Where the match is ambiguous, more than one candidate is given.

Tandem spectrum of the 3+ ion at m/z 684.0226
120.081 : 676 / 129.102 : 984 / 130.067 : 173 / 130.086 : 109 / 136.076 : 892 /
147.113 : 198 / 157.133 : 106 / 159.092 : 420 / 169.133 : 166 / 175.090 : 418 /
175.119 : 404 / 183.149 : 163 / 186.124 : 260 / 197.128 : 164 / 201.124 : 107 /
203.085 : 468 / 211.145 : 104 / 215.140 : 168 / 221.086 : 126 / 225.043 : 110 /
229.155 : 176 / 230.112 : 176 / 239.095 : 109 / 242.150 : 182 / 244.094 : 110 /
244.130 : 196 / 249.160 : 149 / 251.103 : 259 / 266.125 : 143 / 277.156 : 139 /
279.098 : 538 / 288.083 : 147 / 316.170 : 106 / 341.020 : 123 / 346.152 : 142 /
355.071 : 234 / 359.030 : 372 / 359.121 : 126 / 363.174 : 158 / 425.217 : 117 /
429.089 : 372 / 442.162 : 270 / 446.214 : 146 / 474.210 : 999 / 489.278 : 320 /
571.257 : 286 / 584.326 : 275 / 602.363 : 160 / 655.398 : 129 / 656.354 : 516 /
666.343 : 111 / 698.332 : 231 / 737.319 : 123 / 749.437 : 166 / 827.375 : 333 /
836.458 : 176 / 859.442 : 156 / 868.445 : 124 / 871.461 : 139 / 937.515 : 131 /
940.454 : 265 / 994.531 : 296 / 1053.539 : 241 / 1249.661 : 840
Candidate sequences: {"MALQDGGKPVLLEC[Carbamidomethyl]LSYR": "99%"}
PTMs: carbamidomethylation on C14; Elemental formula: C89H148N24O27S2; Precursor error: +3.5 ppm; Explained intensity: 27%; Bond coverage: 9 of 17; From protein: 2-oxoisovalerate dehydrogenase subunit alpha (SEUCBS140593_009697, A0ABP0CX04)
Annotated peaks:
120.081 : 676 = unassigned / 129.102 : 984 = unassigned / 130.067 : 173 = unassigned / 130.086 : 109 = unassigned / 136.076 : 892 = immonium Y /
147.113 : 198 = unassigned / 157.133 : 106 = unassigned / 159.092 : 420 = unassigned / 169.133 : 166 = unassigned / 175.090 : 418 = a2 /
175.119 : 404 = y1 / 183.149 : 163 = unassigned / 186.124 : 260 = unassigned / 197.128 : 164 = unassigned / 201.124 : 107 = unassigned /
203.085 : 468 = b2 / 211.145 : 104 = unassigned / 215.140 : 168 = unassigned / 221.086 : 126 = unassigned / 225.043 : 110 = unassigned /
229.155 : 176 = unassigned / 230.112 : 176 = unassigned / 239.095 : 109 = unassigned / 242.150 : 182 = unassigned / 244.094 : 110 = unassigned /
244.130 : 196 = unassigned / 249.160 : 149 = unassigned / 251.103 : 259 = unassigned / 266.125 : 143 = unassigned / 277.156 : 139 = unassigned /
279.098 : 538 = unassigned / 288.083 : 147 = unassigned / 316.170 : 106 = b3 / 341.020 : 123 = unassigned / 346.152 : 142 = unassigned /
355.071 : 234 = unassigned / 359.030 : 372 = unassigned / 359.121 : 126 = unassigned / 363.174 : 158 = unassigned / 425.217 : 117 = y3 /
429.089 : 372 = unassigned / 442.162 : 270 = unassigned / 446.214 : 146 = unassigned / 474.210 : 999 = unassigned / 489.278 : 320 = unassigned /
571.257 : 286 = unassigned / 584.326 : 275 = unassigned / 602.363 : 160 = unassigned / 655.398 : 129 = unassigned / 656.354 : 516 = unassigned /
666.343 : 111 = unassigned / 698.332 : 231 = y5 / 737.319 : 123 = unassigned / 749.437 : 166 = unassigned / 827.375 : 333 = y6 /
836.458 : 176 = unassigned / 859.442 : 156 = y15-NH3 2+ / 868.445 : 124 = unassigned / 871.461 : 139 = unassigned / 937.515 : 131 = unassigned /
940.454 : 265 = y7 / 994.531 : 296 = unassigned / 1053.539 : 241 = y8 / 1249.661 : 840 = y10

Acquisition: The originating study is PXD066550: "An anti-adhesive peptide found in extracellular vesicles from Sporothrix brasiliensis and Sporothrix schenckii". The analysed material came from Sporothrix sp. Proteins were subjected to digestion with trypsin. Instrument: Orbitrap Exploris 480, HCD.